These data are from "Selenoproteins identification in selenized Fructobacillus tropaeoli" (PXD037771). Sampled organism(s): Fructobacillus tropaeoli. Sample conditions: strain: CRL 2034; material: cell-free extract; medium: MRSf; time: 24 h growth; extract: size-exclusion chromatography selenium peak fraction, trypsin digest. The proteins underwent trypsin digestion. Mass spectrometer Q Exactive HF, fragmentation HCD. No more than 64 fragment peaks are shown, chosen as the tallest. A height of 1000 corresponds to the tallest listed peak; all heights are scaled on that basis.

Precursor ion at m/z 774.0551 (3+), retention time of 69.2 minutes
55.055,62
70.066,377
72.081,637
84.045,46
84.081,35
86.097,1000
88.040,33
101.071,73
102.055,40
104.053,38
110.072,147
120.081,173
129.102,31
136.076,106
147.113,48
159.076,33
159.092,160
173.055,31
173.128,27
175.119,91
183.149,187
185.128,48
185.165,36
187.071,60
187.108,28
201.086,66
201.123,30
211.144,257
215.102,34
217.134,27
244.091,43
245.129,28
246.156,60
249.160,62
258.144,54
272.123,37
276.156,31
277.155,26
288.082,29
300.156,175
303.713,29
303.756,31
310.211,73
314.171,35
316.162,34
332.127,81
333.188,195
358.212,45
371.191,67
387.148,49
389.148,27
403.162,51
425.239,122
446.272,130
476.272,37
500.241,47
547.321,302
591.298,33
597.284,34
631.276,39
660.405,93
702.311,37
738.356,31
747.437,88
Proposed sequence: ADIAEMAFPLVDGDQSITISAR [high]
PTMs: none; Share of listed intensity explained: 84%; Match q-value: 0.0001; Protein: GTPase HflX (hflX, A0A3F3H2F8); Residues: 341-362; Organism: Fructobacillus tropaeoli; Order taken from the database: A1-D2, F8-Q15
Interpreted peaks:
55.055,62 <unknown>
70.066,377 <Imm-P>
72.081,637 <Imm-V>
84.045,46 <Imm-E-H2O>
84.081,35 <unknown>
86.097,1000 <Imm-L/I>
88.040,33 <Imm-D>
101.071,73 <Imm-Q>
102.055,40 <Imm-E>
104.053,38 <Imm-M>
110.072,147 <unknown>
120.081,173 <Imm-F>
129.102,31 <unknown>
136.076,106 <unknown>
147.113,48 <unknown>
159.076,33 <a2>
159.092,160 <unknown>
173.055,31 <internal DG>
173.128,27 <internal SI-CO>
175.119,91 <y1>
183.149,187 <internal PL-CO>
185.128,48 <internal IA>
185.165,36 <unknown>
187.071,60 <b2>
187.108,28 <internal VD-CO>
201.086,66 <internal AE>
201.123,30 <internal SI>
211.144,257 <internal PL>
215.102,34 <internal VD>
217.134,27 <internal FP-CO>
244.091,43 <internal DQ>
245.129,28 <internal FP>
246.156,60 <y2>
249.160,62 <unknown>
258.144,54 <unknown>
272.123,37 <internal VDG>
276.156,31 <unknown>
277.155,26 <unknown>
288.082,29 <internal DGD>
300.156,175 <b3>
303.713,29 <unknown>
303.756,31 <unknown>
310.211,73 <internal PLV>
314.171,35 <internal IAE>
316.162,34 <y3-NH3>
332.127,81 <internal AEM>
333.188,195 <y3>
358.212,45 <internal FPL>
371.191,67 <b4>
387.148,49 <internal VDGD>
389.148,27 <unknown>
403.162,51 <internal AEMA>
425.239,122 <internal PLVD>
446.272,130 <y4>
476.272,37 <unknown>
500.241,47 <b5>
547.321,302 <y5>
591.298,33 <unknown>
597.284,34 <internal PLVDGD>
631.276,39 <b6>
660.405,93 <y6>
702.311,37 <b7>
738.356,31 <unknown>
747.437,88 <y7>